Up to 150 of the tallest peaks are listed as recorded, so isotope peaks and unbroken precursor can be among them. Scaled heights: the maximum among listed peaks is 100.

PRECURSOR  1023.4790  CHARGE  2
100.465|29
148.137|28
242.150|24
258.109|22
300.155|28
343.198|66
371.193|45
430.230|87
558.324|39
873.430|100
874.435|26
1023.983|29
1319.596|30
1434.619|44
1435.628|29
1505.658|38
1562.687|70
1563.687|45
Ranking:
- LEGALGADTTEDGEEKGPEK (high)
Modified residues: none
Precursor error: -0.1 ppm
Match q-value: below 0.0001
Protein match: Myoferlin (Myof, Q69ZN7)
Position in protein: 1081-1100
Measured neutral mass: 2044.943 Da
Order not shown by the fragments: L1-G3, T9-D12, G13-E15, G17-K20
Labelled peaks:
430.23 y4
558.32 y5
873.43 y8
1319.60 y12
1434.62 y13
1505.66 y14
1562.69 y15
300.16 b3
371.19 b4
343.20 a4
242.15 int. GAL
258.11 int. EGA
874.44 y8 iso1
1435.63 y13 iso1
1563.69 y15 iso1

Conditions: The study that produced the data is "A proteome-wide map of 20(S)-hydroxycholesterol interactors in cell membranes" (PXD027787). Species: Mus musculus. The sample: strain: NIH3T3; material: cell lysate; extract: biotinylated 20(S)-hydroxycholesterol probe pulldown. The proteins underwent trypsin digestion. Fragmentation method: HCD.